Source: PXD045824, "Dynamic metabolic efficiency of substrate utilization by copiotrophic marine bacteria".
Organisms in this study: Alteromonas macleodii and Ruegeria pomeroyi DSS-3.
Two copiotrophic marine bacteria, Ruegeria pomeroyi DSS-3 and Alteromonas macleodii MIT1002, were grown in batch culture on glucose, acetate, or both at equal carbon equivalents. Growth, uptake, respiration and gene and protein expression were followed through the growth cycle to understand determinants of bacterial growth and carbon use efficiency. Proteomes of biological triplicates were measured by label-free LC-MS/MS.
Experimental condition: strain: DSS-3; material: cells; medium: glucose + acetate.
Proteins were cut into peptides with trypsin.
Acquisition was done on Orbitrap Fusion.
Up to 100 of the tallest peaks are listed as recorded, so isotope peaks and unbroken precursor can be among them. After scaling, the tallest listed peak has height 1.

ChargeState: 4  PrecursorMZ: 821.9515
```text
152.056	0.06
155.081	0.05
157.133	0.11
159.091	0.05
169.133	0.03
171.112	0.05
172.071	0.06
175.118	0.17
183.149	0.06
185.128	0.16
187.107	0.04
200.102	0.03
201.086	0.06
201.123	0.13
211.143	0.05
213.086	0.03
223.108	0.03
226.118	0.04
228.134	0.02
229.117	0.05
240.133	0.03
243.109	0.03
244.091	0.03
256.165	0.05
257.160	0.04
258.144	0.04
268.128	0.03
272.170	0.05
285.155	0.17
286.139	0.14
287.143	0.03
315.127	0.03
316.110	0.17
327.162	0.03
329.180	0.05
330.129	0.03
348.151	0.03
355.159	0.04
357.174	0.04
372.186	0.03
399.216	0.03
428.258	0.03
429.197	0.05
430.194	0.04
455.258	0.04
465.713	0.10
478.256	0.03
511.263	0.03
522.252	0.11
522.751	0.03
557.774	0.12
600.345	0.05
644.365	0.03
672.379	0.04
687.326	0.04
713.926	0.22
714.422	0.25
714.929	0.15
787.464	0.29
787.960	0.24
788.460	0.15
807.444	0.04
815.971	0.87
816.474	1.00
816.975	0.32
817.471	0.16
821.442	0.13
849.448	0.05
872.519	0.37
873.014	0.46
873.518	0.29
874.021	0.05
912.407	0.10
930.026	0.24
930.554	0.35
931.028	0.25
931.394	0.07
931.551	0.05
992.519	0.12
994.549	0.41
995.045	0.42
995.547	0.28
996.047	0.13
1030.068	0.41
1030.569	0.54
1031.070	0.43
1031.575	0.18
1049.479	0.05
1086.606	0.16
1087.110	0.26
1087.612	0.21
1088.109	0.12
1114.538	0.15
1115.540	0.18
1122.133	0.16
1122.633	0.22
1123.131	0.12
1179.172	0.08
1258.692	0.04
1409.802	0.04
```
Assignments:
- y15^2 13C, 816.47
- y15^2, 815.97
- y19^2 13C, 1030.57
- y16^2 13C, 873.01
- y19^2 13C2, 1031.07
- y18^2 13C, 995.05
- y19^2, 1030.07
- y18^2, 994.55
- y16^2, 872.52
- y15^2 13C2, 816.98
- y14^2, 787.46
- y16^2 13C2, 873.52
- y18^2 13C2, 995.55
- y20^2 13C, 1087.11
- y13^2 13C, 714.42
- y17^2, 930.03
- y14^2 13C, 787.96
- y21^2 13C, 1122.63
- y13^2, 713.93
- y20^2 13C2, 1087.61
- y19^2 13C3, 1031.58
- b3, 285.16
- internal AED, 316.11
- y1, 175.12
- y20^2, 1086.61
- y21^2, 1122.13
- y15^2 13C3, 817.47
- y14^2 13C2, 788.46
- y13^2 13C2, 714.93
- internal DIG, 286.14
- y18^2 13C3, 996.05
- y21^2 13C2, 1123.13
- y20^2 13C3, 1088.11
- b10-17, 912.41
- b2, 172.07
- y16^2 13C3, 874.02
- internal GIAS, 329.18
- y11-17^2, 600.35
- internal ALA, 256.17
- internal IAED, 429.20
- a3, 257.16
- internal DAQ, 315.13
- b3-17, 268.13
- internal DIG 13C, 287.14
- internal PSY, 348.15
- internal LGG, 228.13
Potential peptides:
#1 NGIASTDAQALAIAEDIGFPLVIRPSYVLGGR | 0.90
Mods: none
Chemical formula: C147H238N40O45
Monoisotopic mass: 3283.7565 Da
Cleavages seen: 12 of 31
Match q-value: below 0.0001
Protein: Carbamoyl phosphate synthase large chain (carB, Q5LUX9)
Residues: 722-753
Protein's organism: Ruegeria pomeroyi
Observed mass: 3283.777 Da